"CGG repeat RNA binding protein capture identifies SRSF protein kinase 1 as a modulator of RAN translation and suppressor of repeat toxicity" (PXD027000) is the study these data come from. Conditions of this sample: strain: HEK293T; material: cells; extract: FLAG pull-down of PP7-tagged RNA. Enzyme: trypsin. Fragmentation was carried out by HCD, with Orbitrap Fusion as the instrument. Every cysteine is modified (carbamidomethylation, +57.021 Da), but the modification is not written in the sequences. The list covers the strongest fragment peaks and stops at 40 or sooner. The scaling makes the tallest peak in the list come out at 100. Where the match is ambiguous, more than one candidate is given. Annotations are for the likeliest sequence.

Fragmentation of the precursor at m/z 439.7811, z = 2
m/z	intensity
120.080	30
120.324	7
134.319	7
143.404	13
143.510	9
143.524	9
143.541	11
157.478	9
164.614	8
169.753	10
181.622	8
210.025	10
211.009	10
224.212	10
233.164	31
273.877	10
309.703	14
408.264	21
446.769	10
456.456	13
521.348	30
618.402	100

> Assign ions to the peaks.
408.264: y3, 521.348: y4, 618.402: y5, 309.703: y5++, 233.164: a2, 120.080: immonium F

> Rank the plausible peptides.
FLPLNIR(+6)
How sure: probable, 95%

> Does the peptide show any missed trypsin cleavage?
Missed cleavages: none.

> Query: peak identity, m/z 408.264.
Peak at m/z 408.264, assigned y3: the last 3 residues (NIR), charge 1+.